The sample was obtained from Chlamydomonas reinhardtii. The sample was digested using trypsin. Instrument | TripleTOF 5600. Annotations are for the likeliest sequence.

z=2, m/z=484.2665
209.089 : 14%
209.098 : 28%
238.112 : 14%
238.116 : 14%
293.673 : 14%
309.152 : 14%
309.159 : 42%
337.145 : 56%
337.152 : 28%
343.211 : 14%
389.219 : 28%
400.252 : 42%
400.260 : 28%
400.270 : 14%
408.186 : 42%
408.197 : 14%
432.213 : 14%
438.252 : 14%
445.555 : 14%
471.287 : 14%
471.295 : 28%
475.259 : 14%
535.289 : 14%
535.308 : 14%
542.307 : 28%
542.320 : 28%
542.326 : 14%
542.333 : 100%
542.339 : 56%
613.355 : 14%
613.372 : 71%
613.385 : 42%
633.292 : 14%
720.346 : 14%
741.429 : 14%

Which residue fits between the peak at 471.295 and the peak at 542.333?
The gap amounts to 71.038; the matching residue is alanine (A) at residue mass 71.037.

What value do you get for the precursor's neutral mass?
966.518 Da, calculated as (m/z − 1.00728) × 2.

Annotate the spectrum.
337.152: b4-H2O
408.186: b5-H2O
471.295: y5
475.259: parent-H2O 2+
542.333: y6
613.372: y7
741.429: y9

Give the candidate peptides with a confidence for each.
EPGAAAAPGVK
Confidence: 99%

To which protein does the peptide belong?
Homeobox domain-containing protein (CHLRE_03g174500v5, A0A2K3DXB3), residues 976 to 986 (not unique: other genes encoding it, 1).

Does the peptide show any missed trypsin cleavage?
Zero.

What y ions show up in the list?
y5, y6, y7 and y9.